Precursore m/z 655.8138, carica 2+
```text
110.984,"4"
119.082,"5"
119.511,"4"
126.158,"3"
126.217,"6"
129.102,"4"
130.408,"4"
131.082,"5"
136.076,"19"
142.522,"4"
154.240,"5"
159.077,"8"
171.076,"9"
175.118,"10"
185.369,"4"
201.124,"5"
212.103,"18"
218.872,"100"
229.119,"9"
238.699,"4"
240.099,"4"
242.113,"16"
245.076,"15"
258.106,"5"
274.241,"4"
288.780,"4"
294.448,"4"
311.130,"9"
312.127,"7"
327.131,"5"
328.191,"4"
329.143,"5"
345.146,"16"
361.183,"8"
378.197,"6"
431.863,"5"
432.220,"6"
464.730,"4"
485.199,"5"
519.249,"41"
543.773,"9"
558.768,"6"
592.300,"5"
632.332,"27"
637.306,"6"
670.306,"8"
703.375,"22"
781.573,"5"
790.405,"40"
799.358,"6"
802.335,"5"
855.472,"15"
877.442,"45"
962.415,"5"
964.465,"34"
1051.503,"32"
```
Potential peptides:
  ASTSSSSALSAGER (secure)
Mods: none
Formula: C50H87N17O24
Monoisotopic mass: 1309.6110 Da
Share of listed intensity explained: 47%
Cleavages seen: 11 of 13
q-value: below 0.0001
From protein: Bruchpilot, isoform N (brp, A0ACD4DAP6)
Residues: 1680-1693
Taxon: Drosophila melanogaster
Observed mass: 1309.613 Da
What each peak is: 131.082 (a2+); 159.077 (b2+); 175.118 (y1+); 201.124 (internal-LS); 240.099 (internal-AGE-H2O); 242.113 (b3-H2O+); 258.106 (internal-AGE); 329.143 (b4-H2O+); 361.183 (y3+); 432.220 (y4+); 519.249 (y5+); 632.332 (y6+); 703.375 (y7+); 790.405 (y8+); 877.442 (y9+); 964.465 (y10+); 1051.503 (y11+)

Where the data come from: Organism of origin: Drosophila melanogaster. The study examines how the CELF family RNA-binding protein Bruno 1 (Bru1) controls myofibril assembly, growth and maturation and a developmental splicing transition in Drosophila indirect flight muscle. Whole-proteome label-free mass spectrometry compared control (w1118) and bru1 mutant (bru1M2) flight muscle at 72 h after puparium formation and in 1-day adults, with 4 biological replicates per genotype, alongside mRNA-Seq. Sample details: material: flight muscle. The digestion used trypsin. The spectra come from Q Exactive HF, and fragmentation was by HCD.